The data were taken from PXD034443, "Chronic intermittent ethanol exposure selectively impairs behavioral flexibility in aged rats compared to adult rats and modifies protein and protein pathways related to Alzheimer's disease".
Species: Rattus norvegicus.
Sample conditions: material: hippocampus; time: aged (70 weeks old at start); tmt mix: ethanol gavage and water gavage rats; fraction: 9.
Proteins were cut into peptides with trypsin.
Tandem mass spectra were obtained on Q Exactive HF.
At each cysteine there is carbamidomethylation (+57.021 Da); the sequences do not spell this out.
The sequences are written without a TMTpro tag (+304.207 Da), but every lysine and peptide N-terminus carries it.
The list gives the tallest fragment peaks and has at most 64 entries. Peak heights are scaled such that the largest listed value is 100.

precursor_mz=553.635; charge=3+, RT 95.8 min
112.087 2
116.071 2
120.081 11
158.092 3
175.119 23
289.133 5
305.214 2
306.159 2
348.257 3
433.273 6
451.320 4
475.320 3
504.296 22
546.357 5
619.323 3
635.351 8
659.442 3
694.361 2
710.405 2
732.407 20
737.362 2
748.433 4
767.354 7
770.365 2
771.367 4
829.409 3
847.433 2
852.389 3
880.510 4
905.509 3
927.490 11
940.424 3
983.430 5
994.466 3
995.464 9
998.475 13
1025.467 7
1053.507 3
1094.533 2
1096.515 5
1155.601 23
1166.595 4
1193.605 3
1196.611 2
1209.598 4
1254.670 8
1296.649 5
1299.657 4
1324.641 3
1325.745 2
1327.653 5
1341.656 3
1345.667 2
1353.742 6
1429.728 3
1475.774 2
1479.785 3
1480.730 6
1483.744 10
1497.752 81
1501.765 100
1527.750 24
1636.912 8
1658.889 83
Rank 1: QLLMDLDVVMR and a sodium ion in place of a proton (+21.982 Da), position not fixed by the fragments, probability 90%
From protein: mitogen-activated protein kinase kinase (Map2k4, A0ABK0L269)
Protein positions: 180-190
Species: Rattus norvegicus
Precursor neutral mass: 1657.883 Da
Fragment matches: 112.087 R-NH3 immonium; 158.092 y1-NH3+; 175.119 y1+; 289.133 y2-NH3+; 305.214 intact tag; 306.159 y2+; 433.273 b1+; 504.296 y4+; 546.357 b2+; 619.323 y5+; 659.442 b3+; 732.407 y6+; 852.389 y7-NH3+; 927.490 b5+; 983.430 y8-NH3+; 1096.515 y9-NH3+; 1155.601 b7+; 1209.598 y10-NH3+; 1254.670 b8+; 1325.745 a9+; 1353.742 b9+; 1658.889 precursor+